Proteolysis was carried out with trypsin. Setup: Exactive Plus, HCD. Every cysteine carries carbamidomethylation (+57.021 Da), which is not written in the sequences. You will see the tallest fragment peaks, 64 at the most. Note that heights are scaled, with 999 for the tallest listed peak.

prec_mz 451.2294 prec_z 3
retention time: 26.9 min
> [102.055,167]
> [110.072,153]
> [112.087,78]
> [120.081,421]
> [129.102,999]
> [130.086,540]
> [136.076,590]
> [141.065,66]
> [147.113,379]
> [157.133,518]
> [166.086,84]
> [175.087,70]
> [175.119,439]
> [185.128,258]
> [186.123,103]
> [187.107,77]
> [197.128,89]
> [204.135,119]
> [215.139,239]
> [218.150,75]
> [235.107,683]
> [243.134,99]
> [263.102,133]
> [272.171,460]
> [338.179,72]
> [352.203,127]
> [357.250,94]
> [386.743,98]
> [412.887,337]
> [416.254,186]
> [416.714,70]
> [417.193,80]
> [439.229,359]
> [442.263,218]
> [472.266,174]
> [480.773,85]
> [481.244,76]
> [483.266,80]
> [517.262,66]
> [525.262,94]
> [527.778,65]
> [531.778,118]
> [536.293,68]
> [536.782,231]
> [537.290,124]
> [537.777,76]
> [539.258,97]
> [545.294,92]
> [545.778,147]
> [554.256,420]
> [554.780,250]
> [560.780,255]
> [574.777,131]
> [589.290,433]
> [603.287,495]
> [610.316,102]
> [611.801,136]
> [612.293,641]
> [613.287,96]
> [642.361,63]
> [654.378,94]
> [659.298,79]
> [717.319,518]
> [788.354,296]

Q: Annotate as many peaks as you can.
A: 147.113 y1 | 204.135 y2 | 416.254 y7^2 | 480.773 y8^2 | 545.294 y9^2 | 412.887 y10^3 | 263.102 b2 | 539.258 b8^2 | 574.777 b9^2 | 603.287 b10^2 | 129.102 y1-H2O | 130.086 y1-NH3 | 186.123 y2-H2O | 187.107 y2-NH3 | 536.293 y9-H2O^2 | 536.782 y9-NH3^2 | 610.316 y10-NH3^2 | 235.107 a2 | 472.266 int(RPFA) | 102.055 Imm-E | 112.087 Imm-R-NH3 | 120.081 Imm-F

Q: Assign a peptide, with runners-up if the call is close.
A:
1. DFEERRPFAGK | 99%